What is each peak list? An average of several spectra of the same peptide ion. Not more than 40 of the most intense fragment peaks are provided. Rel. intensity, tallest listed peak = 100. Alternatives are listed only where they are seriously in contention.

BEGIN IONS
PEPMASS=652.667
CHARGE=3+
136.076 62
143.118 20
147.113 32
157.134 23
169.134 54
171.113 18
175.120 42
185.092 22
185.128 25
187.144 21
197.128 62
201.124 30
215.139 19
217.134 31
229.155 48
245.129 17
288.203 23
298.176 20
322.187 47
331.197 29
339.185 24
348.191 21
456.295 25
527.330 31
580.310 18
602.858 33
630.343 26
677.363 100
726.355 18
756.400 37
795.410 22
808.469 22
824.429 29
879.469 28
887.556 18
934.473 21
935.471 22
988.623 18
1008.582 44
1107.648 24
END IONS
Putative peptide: IAYVVQTN(deam)GGQFPYELR (prob. 65%); or IAYVVQ(deam)TNGGQFPYELR (prob. 15%); or IAYVVQTNGGQ(deam)FPYELR (prob. 5%)
Positional isomers that this scan does not fully resolve.
Organism: Escherichia coli
Annotated peaks (first sequence): 136.076: imm. Y | 157.134: a2 | 175.120: y1 | 185.128: b2 | 288.203: y2 | 339.185: y5^2 | 348.191: b3 | 580.310: y4 | 677.363: y5 | 824.429: y6 | 934.473: y7-H2O | 935.471: y7-NH3

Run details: This sample is of Escherichia coli origin. Fragmentation mode: HCD.